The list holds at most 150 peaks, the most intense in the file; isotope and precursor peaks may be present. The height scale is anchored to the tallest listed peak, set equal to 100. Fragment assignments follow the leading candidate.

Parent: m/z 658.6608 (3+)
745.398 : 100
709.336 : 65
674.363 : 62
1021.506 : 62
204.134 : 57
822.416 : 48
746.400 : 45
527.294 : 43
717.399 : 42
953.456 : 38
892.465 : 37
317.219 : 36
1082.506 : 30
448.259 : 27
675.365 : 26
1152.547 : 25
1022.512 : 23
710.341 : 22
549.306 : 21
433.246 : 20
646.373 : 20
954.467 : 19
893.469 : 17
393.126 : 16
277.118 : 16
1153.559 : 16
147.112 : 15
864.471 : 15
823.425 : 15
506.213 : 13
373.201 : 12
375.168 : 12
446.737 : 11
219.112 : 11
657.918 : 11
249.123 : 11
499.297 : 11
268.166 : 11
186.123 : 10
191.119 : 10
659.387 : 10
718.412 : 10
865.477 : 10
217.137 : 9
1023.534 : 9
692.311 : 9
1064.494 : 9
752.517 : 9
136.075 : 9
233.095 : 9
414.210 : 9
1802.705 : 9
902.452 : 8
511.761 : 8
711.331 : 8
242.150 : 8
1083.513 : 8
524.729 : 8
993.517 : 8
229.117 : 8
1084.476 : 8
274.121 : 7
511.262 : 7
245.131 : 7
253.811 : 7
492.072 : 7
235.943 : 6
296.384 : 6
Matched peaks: 147.11 -> y1, 204.13 -> y2, 317.22 -> y3, 448.26 -> y4, 549.31 -> y5, 709.34 -> y6, 822.42 -> y7, 953.46 -> y8, 1082.51 -> y9, 414.21 -> b4, 527.29 -> b5, 674.36 -> b6, 745.40 -> b7, 373.20 -> b7^2, 892.47 -> b8, 446.74 -> b8^2, 1021.51 -> b9, 511.26 -> b9^2, 1152.55 -> b10, 186.12 -> y2-18, 692.31 -> y6-17, 1064.49 -> y9-18, 499.30 -> a5, 646.37 -> a6, 717.40 -> a7, 864.47 -> a8, 993.52 -> a9, 191.12 -> internal FA-28, 217.14 -> internal ML-28, 219.11 -> internal FA, 233.10 -> internal TM, 242.15 -> internal GAL, 245.13 -> internal ML, 249.12 -> internal FE-28, 274.12 -> internal LC(cam), 277.12 -> internal FE, 375.17 -> internal LC(cam)T, 393.13 -> internal C(cam)TM, 506.21 -> internal MLC(cam)T, 511.76 -> b9^2 M+1, 675.37 -> b6 M+1, 710.34 -> y6 M+1, 718.41 -> a7 M+1, 746.40 -> b7 M+1, 823.43 -> y7 M+1, 865.48 -> a8 M+1, 893.47 -> b8 M+1, 954.47 -> y8 M+1, 1022.51 -> b9 M+1, 1083.51 -> y9 M+1, 1153.56 -> b10 M+1
Matches:
* REGALFAFEMLC(cam)TMLGK - 0.99
Modifications: carbamidomethylation on C12; Chemical formula: C87H140N22O24S3; Calculated monoisotopic mass: 1972.9573 Da; Share of listed intensity explained: 88%; Protein match: Stalled ribosome sensor GCN1 (GCN1, Q92616); Species: Homo sapiens; Observed mass: 1972.961 Da; Order not fixed by the main ion series: R1-A4

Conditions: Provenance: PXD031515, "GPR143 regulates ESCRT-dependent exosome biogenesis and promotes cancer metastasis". The sample under study is from Homo sapiens. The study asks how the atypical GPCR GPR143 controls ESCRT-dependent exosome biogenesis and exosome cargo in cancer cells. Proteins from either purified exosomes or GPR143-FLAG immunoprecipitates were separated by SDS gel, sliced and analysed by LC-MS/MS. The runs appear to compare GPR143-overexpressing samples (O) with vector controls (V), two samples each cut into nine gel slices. Recorded on Q Exactive.